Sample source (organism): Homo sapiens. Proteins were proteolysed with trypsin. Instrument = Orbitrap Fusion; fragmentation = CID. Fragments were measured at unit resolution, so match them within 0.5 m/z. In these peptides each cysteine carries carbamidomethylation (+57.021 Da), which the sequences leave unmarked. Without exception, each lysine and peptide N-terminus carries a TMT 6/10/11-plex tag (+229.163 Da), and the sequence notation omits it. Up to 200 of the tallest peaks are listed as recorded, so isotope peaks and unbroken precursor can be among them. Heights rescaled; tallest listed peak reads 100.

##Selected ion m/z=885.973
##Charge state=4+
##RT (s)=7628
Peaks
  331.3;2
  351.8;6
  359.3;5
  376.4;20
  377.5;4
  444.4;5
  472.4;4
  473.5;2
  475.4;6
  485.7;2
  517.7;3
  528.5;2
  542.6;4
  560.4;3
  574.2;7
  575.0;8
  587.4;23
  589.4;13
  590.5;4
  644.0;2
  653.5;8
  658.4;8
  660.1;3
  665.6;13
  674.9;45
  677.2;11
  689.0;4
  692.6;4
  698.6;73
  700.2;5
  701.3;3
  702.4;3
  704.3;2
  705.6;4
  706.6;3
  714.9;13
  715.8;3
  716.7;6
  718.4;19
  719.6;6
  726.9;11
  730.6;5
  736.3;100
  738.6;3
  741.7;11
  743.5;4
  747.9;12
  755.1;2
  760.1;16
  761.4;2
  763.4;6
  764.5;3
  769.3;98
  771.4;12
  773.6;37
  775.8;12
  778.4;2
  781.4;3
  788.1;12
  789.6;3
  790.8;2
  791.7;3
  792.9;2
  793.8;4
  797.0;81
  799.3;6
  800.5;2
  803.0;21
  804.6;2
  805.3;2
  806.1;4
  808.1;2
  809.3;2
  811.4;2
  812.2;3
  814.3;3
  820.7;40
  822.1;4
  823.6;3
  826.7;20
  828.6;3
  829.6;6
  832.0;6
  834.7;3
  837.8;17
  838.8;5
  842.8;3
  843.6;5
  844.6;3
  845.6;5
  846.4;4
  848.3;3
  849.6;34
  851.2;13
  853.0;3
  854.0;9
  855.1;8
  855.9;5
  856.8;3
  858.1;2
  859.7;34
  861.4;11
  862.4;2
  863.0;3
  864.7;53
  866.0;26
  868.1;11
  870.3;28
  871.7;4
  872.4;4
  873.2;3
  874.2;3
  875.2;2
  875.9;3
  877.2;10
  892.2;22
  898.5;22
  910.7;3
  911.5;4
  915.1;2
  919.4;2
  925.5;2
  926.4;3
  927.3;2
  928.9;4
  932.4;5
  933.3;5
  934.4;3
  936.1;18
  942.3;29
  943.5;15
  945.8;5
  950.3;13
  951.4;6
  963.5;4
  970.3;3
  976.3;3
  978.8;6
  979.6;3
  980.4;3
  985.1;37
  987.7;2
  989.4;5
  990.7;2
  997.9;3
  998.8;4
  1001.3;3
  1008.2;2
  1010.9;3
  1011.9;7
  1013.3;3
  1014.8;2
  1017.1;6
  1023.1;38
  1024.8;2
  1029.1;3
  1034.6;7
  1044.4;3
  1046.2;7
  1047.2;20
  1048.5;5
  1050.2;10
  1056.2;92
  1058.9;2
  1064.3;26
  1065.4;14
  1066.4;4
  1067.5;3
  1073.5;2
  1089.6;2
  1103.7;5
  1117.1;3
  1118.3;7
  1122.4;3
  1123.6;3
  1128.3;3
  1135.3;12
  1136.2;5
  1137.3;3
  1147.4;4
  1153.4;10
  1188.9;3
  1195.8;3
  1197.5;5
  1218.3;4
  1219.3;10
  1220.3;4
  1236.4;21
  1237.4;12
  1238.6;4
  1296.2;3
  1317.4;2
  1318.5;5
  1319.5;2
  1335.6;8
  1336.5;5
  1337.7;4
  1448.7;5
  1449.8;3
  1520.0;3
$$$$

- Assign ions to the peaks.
  y1 +K 376.4
y3 +NV 589.4
y4 +E 718.4
y5 +M 849.6
y6 +T 950.3
y9 +TAN 1236.4
y11 +LV 1448.7
y17++ 1056.2
b1 +K 587.4
b5 1034.6
b10++ 773.6
b11++ +E 837.8
b14+++ +PLH 674.9
b15+++ +A 698.6
b16+++ +L 736.3
b17++ +V 1153.4
b17+++ 769.3
b18+++ +T 803.0
b19+++ +A 826.7
b20+++ +N 864.7
b21+++ +T 898.5
b23+++ +ME 985.1
b24+++ +N 1023.1
b15++ or y17-H2O++ 1047.2
y1 isotope 377.5
y3 isotope 590.5
y4 isotope 719.6
y6 isotope 951.4
y9 isotope 1237.4
y11 isotope 1449.8

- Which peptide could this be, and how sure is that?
  KDGQM[Oxidation]LPGEDEPLHALVTANTMENVK
Confidence: 99%

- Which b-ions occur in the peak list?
  b1, b5, b10, b11, b14, b15, b16, b17, b18, b19, b20, b21, b23 and b24.